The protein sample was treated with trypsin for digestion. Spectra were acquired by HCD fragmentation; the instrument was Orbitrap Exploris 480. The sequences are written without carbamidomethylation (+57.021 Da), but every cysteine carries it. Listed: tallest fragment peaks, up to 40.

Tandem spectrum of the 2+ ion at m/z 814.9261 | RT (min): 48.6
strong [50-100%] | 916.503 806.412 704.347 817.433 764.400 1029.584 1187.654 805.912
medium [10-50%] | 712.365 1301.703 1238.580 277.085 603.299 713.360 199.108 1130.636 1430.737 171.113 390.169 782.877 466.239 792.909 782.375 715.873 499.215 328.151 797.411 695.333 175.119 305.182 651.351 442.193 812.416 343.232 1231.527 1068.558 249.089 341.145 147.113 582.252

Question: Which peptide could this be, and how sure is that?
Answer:
1) TPENGTIVITHYQR (99%)

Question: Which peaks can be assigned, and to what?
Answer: {"a2": 171.113, "y1": 175.119, "b2": 199.108, "b3": 328.151, "internal-PEN": 341.145, "b4": 442.193, "y3": 466.239, "b5": 499.215, "b6-H2O": 582.252, "y4": 603.299, "y11²⁺": 651.351, "b7-H2O": 695.333, "y5": 704.347, "y12²⁺": 715.873, "y13²⁺": 764.400, "precursor-H2O²⁺": 805.912, "precursor-NH3²⁺": 806.412, "b8": 812.416, "y6": 817.433, "y7": 916.503, "y8": 1029.584, "y9": 1130.636, "y10": 1187.654, "y11": 1301.703, "y12": 1430.737}
Probably mixed in: M(+15.99)EISNTSHPFYTGK (2+, m/z 814.37): y1 147.113, b2 277.085, y3 305.182, b3 390.169, y6 712.365, y11 1238.580